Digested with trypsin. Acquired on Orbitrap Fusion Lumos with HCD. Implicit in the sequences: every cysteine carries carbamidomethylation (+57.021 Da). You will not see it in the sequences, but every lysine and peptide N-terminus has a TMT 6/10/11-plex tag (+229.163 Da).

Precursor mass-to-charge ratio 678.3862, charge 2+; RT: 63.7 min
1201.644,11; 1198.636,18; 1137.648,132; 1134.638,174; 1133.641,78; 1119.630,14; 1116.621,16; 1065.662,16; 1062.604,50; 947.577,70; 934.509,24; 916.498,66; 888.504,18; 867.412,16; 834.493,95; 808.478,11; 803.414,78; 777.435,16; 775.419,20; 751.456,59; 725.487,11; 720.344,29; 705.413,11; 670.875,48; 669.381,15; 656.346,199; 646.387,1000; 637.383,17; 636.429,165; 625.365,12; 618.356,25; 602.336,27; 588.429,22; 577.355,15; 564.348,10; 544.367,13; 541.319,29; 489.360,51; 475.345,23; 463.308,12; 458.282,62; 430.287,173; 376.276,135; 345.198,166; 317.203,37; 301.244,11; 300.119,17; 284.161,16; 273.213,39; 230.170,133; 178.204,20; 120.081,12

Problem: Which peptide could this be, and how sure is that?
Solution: DIM[+15.9949]DFLK
Estimated confidence: confident

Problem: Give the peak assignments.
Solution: 120.081 F immonium; 230.170 tag ion; 317.203 a1; 345.198 b1; 376.276 y1; 430.287 a2; 458.282 b2; 489.360 y2; 541.319 b3-CH4SO; 636.429 y3; 646.387 precursor-CH4SO++; 656.346 b4-CH4SO; 669.381 precursor-H2O++; 720.344 b4; 751.456 y4; 803.414 b5-CH4SO; 834.493 y5-CH4SO; 867.412 b5; 916.498 b6-CH4SO; 947.577 y6-CH4SO

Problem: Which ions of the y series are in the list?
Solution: y1, y2, y3 and y4.

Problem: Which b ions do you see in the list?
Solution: b1, b2, b4 and b5.

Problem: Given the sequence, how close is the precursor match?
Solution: +0.5 ppm, based on a calculated m/z of 678.3859.